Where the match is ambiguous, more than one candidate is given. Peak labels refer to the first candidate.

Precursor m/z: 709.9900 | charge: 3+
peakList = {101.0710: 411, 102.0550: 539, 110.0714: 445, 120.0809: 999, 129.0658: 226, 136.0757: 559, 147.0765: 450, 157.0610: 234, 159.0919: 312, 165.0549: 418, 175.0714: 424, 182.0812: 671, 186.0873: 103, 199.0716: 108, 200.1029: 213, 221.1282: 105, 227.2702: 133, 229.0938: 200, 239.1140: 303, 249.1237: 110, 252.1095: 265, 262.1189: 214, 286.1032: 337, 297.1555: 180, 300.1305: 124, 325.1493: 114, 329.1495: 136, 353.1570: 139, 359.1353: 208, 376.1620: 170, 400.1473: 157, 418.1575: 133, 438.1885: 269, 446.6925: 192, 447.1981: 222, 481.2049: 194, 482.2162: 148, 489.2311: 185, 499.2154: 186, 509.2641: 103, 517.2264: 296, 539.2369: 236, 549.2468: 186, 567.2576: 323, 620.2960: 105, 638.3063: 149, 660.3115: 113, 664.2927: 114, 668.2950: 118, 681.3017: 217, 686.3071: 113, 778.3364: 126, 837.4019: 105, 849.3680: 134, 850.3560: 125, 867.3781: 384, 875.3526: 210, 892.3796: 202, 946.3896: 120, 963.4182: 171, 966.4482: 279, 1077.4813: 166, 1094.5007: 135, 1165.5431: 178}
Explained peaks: 182.0812 (y1), 329.1495 (y2), 567.2576 (y4), 681.3017 (y5), 867.3781 (y6), 966.4482 (y7), 1094.5007 (y8), 1165.5431 (y9), 175.0714 (b2), 418.1575 (b5), 517.2264 (b6), 664.2927 (b7), 778.3364 (b8), 892.3796 (b9), 963.4182 (b10), 549.2468 (y4-18), 849.3680 (y6-18), 850.3560 (y6-17), 1077.4813 (y8-17), 157.0610 (b2-18), 286.1032 (b3-18), 400.1473 (b5-18), 499.2154 (b6-18), 875.3526 (b9-17), 946.3896 (b10-17), 147.0765 (a2), 489.2311 (a6), 186.0873 (internal NA), 200.1029 (internal AQ), 221.1282 (internal TF-28), 229.0938 (internal NN), 239.1140 (internal HT), 249.1237 (internal TF), 252.1095 (internal NH), 262.1189 (internal FN), 300.1305 (internal NNA), 353.1570 (internal NHT), 376.1620 (internal FNN), 438.1885 (internal WNH), 447.1981 (internal FNNA), 539.2369 (internal WNHT), 101.0710 (Imm-Q), 102.0550 (Imm-E), 110.0714 (Imm-H), 120.0809 (Imm-F), 136.0757 (Imm-Y), 159.0919 (Imm-W)
Rank 1: SSEGGVFNNAAQVWNHTFY (secure, 99%)
Modifications: none
Theoretical neutral mass: 2126.9446 Da
Explained intensity: 82%
Cleavages seen: 14 of 18
Precursor neutral mass: 2126.948 Da
Termini: one end was not made by the enzyme

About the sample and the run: Protease for the digest: trypsin. Acquired with HCD fragmentation.